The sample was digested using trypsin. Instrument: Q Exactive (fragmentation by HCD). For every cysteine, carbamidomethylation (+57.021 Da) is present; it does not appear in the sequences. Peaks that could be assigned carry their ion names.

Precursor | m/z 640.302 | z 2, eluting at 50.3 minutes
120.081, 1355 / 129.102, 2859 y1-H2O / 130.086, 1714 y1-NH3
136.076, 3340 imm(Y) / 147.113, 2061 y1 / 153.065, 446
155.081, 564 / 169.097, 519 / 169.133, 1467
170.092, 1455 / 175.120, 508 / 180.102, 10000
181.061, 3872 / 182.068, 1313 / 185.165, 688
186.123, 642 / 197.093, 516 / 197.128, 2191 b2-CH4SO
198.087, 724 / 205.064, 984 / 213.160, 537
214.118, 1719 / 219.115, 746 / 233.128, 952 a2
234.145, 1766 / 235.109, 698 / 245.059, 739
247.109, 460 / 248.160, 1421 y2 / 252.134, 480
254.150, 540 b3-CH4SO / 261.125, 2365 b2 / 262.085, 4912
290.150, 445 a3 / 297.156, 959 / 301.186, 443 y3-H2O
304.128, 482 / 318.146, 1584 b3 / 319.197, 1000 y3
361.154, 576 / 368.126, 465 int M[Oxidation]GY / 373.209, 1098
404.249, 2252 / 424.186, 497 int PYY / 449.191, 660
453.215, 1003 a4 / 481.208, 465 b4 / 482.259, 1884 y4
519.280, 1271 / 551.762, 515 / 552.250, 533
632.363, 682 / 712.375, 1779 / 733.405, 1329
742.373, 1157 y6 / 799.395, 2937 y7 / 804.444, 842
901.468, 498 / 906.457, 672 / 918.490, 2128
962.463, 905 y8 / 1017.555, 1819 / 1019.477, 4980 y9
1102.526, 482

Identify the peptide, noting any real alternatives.
IM[Oxidation]GYGPYYATK
Certainty: 99%

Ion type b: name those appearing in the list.
b2, b3 and b4.